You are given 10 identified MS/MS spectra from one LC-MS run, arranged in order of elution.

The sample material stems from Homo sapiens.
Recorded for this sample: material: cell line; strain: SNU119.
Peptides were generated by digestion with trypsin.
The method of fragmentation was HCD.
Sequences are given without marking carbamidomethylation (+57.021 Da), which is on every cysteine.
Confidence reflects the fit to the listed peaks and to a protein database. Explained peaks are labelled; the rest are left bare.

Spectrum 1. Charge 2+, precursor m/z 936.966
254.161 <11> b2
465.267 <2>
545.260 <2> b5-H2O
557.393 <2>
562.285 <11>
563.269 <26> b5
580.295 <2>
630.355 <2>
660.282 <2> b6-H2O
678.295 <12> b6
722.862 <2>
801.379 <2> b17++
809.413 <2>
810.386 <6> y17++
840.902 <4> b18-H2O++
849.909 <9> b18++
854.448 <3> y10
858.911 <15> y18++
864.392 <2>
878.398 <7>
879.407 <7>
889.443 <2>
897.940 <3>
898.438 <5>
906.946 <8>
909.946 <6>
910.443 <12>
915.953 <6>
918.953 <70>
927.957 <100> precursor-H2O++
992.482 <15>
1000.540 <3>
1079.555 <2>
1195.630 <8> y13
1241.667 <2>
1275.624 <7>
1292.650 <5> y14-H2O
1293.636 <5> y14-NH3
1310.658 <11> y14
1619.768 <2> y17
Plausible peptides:
1. RPGHDDGQRPSGGAAAAPR [probable]
Molecular formula: C75H121N31O26; Monoisotopic mass: 1871.9099 Da; Explained intensity: 55%; Protein match: Tumor suppressor ARF (CDKN2A, Q8N726); Precursor neutral mass: 1871.917 Da; Order not fixed by the main ion series: G3-D5, G7-R9, P10-A17

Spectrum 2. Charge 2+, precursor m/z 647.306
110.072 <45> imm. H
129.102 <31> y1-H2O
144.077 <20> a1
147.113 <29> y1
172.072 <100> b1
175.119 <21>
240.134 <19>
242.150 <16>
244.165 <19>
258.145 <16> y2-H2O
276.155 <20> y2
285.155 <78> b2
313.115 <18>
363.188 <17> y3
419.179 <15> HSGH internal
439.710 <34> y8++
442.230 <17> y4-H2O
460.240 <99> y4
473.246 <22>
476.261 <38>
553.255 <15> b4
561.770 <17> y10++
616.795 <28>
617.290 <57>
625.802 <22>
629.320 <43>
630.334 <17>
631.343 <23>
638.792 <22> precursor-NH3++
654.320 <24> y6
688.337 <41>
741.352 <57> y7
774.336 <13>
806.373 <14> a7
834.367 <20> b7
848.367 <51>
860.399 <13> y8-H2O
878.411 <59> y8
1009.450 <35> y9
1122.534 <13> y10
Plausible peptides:
1. [+43.0058]-QLMHSGHPSEK [secure]
Molecular formula: C53H84N18O18S; Monoisotopic mass: 1292.5932 Da; Explained intensity: 64%; Protein match: Spectrin beta chain, non-erythrocytic 1 (SPTBN1, Q01082); Precursor neutral mass: 1292.597 Da; Order not fixed by the main ion series: G6-H7

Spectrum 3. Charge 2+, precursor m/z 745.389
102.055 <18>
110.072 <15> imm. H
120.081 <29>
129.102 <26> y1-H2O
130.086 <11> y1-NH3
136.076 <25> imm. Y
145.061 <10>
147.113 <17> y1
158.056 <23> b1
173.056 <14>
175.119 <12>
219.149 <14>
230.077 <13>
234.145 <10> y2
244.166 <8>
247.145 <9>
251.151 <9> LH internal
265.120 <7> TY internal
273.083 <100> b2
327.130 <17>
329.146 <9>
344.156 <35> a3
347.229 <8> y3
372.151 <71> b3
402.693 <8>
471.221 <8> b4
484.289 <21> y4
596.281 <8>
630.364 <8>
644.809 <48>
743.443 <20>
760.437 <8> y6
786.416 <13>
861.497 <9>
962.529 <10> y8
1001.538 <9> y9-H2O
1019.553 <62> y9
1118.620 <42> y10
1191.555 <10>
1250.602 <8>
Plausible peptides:
1. [+43.0058]-NDVVGTTYLHLSK [secure]
Molecular formula: C65H104N18O22; Monoisotopic mass: 1488.7573 Da; Explained intensity: 65%; Protein match: Myoferlin (MYOF, Q9NZM1); Precursor neutral mass: 1488.763 Da; Order not fixed by the main ion series: Y8-L9

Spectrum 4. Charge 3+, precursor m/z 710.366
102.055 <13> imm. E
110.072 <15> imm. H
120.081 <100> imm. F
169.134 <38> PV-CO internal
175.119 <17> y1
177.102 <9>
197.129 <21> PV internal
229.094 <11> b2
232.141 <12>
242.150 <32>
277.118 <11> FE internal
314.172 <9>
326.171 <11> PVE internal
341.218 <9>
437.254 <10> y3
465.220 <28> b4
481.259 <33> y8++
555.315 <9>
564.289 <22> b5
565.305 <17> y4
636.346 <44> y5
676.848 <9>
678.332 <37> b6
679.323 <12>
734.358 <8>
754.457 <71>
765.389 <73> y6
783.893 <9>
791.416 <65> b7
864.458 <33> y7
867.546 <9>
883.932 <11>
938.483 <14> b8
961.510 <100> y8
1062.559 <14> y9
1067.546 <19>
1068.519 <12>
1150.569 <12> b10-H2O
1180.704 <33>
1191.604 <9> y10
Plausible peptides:
1. [+43.0058]-NAVHVNLFETPVEAQYVR [secure]
Molecular formula: C95H145N27O29; Monoisotopic mass: 2128.0702 Da; Explained intensity: 73%; Protein match: Lactadherin (MFGE8, Q08431); Precursor neutral mass: 2128.076 Da; Order not fixed by the main ion series: N1-A2, V3-H4, Y16-V17

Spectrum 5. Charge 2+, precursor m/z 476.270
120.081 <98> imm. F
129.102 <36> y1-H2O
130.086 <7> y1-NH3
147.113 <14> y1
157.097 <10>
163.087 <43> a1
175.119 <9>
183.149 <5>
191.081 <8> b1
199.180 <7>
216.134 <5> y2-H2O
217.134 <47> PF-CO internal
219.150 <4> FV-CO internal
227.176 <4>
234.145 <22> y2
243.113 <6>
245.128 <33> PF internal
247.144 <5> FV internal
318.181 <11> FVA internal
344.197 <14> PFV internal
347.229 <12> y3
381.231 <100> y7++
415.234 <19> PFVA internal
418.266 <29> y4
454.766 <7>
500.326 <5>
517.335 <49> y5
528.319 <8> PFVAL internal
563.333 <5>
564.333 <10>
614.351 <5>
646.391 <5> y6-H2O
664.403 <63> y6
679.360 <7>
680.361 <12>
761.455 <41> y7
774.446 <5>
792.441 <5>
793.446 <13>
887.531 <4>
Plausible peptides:
1. [+43.0058]-FPFVALSK [secure]
Molecular formula: C47H70N10O11; Monoisotopic mass: 950.5226 Da; Explained intensity: 85%; Protein match: Alkaline phosphatase, tissue-nonspecific isozyme (ALPL, P05186); Precursor neutral mass: 950.525 Da; Order not fixed by the main ion series: none

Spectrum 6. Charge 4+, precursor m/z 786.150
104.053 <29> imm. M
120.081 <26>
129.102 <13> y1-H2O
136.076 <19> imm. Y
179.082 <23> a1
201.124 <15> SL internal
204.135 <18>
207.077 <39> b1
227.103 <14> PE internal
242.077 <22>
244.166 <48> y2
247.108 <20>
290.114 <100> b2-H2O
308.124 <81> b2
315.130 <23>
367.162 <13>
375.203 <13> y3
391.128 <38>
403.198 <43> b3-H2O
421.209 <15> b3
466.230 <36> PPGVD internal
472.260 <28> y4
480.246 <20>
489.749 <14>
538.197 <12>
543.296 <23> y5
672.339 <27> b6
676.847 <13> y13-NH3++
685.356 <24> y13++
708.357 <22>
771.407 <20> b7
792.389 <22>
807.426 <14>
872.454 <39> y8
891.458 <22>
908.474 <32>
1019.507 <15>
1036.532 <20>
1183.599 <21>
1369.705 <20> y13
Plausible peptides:
1. [+43.0058]-YTLPPGVDPTQVSSSLSPEGTLTVEAPMPK [probable]
Molecular formula: C138H221N33O48S; Monoisotopic mass: 3140.5587 Da; Explained intensity: 65%; Protein match: Heat shock protein beta-1 (HSPB1, P04792); Precursor neutral mass: 3140.571 Da; Order not fixed by the main ion series: P4-G6, D8-S17, P18-L22, T23-E25, P29-K30

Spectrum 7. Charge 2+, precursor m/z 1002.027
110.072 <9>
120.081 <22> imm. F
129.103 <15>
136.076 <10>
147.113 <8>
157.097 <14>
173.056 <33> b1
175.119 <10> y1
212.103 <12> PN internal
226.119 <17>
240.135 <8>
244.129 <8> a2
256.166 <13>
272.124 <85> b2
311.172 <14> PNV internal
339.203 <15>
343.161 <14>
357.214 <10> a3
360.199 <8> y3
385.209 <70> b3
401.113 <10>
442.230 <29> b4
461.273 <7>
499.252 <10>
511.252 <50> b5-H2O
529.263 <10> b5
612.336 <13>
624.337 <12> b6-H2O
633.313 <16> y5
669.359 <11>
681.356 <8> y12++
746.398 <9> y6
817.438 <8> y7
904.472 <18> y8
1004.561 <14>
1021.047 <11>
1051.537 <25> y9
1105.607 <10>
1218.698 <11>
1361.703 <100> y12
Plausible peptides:
1. [+43.0058]-EVLGSLPNVFSALCLNAR [secure]
Molecular formula: C87H143N25O27S; Monoisotopic mass: 2002.0306 Da; Explained intensity: 72%; Protein match: E3 ubiquitin-protein ligase HUWE1 (HUWE1, Q7Z6Z7); Precursor neutral mass: 2002.039 Da; Order not fixed by the main ion series: P7-V9, C14-L15, N16-A17

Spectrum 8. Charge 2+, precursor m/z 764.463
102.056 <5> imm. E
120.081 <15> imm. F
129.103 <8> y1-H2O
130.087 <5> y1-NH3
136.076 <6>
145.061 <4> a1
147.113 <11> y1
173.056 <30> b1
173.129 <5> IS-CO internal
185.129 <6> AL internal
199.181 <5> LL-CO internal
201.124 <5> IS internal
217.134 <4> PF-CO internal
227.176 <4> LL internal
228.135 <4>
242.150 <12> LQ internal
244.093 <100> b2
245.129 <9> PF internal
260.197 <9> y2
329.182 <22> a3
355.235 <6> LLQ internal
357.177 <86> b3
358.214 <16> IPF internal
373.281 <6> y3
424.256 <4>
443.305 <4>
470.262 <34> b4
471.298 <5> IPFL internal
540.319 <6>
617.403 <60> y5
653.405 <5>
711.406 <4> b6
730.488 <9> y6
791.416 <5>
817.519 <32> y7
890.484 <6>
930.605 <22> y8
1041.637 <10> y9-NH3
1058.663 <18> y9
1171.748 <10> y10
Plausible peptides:
1. [+43.0058]-EALLQISIPFLLK [secure]
Molecular formula: C73H122N16O19; Monoisotopic mass: 1526.9072 Da; Explained intensity: 93%; Protein match: Protein Niban 2 (NIBAN2, Q96TA1); Precursor neutral mass: 1526.911 Da; Order not fixed by the main ion series: P9-F10

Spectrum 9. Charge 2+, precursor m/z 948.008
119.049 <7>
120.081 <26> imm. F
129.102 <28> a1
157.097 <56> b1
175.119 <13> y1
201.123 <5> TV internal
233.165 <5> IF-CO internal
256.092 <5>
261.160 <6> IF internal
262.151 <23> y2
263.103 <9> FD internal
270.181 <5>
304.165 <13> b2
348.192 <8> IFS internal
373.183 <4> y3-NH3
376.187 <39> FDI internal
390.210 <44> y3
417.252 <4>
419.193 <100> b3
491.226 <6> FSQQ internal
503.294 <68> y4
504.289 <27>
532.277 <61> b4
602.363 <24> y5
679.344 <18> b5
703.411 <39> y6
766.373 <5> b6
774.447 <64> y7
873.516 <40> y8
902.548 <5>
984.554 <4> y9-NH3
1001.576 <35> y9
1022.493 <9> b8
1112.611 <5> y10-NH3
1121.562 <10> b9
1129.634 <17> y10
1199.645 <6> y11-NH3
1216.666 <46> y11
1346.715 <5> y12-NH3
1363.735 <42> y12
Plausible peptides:
1. [+43.0058]-LFDIFSQQVATVIQSR [secure]
Molecular formula: C85H135N23O26; Monoisotopic mass: 1893.9949 Da; Explained intensity: 94%; Protein match: Vacuolar protein sorting-associated protein 35 (VPS35, Q96QK1); Precursor neutral mass: 1894.001 Da; Order not fixed by the main ion series: none

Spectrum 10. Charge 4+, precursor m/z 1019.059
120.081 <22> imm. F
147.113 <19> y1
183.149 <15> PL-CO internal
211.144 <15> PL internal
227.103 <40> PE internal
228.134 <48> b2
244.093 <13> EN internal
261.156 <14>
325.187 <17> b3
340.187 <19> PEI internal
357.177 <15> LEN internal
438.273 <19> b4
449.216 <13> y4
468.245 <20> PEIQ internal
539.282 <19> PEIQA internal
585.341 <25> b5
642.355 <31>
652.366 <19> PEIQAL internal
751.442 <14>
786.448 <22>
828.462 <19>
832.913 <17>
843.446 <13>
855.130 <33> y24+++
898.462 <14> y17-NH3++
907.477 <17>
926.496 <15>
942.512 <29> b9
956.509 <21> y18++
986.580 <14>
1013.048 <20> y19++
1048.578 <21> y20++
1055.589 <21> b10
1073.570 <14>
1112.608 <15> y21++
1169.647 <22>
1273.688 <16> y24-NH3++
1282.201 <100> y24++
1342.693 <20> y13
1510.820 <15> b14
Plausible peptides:
1. INPLFTGQALLENVPEIQALVQTLQGPFHTAGLLNMGK [probable]
Molecular formula: C185H298N48O53S; Monoisotopic mass: 4072.1820 Da; Explained intensity: 76%; Protein match: 2-oxoadipate dehydrogenase complex component E1 (DHTKD1, Q96HY7); Precursor neutral mass: 4072.207 Da; Order not fixed by the main ion series: I1-N2, T6-A9, L11-V14, P15-I17, V21-Q25, G26-L34, N35-G37